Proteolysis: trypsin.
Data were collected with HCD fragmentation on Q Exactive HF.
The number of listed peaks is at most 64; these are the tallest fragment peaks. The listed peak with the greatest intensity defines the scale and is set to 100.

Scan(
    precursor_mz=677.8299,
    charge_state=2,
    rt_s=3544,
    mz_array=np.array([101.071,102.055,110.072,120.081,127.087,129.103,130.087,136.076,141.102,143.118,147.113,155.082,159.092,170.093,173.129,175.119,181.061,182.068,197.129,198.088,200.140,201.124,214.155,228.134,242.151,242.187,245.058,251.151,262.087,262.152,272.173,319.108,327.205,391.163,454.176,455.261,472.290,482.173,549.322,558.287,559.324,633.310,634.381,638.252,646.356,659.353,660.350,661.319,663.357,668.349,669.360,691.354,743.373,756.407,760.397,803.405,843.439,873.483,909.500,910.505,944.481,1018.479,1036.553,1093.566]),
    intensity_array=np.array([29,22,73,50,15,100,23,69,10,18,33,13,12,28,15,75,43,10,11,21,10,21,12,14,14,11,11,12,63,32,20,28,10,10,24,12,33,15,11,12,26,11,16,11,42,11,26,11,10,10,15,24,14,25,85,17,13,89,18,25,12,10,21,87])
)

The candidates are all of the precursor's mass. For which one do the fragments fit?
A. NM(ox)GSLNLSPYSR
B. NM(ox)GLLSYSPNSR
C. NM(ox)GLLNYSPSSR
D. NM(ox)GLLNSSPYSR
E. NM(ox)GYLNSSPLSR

E: NM(ox)GYLNSSPLSR. Matched b and y ions: 6 for A, 6 for B, 6 for C, 6 for D and 12 for E.

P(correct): 99%
Interpreted peaks: imm Y = 136.08; internal LS-CO = 173.13; y1+ = 175.12; b2-CH4SO+ = 198.09; internal LN-CO = 200.14; internal LS = 201.12; internal LN = 228.13; b2-NH3+ = 245.06; b2+ = 262.09; y2+ = 262.15; b3+ = 319.11; a4+ = 454.18; y4-NH3+ = 455.26; y4+ = 472.29; b4+ = 482.17; y5+ = 559.32; y6+ = 646.36; y7-NH3+ = 743.37; y7+ = 760.40; y8+ = 873.48; y9+ = 1036.55; y10+ = 1093.57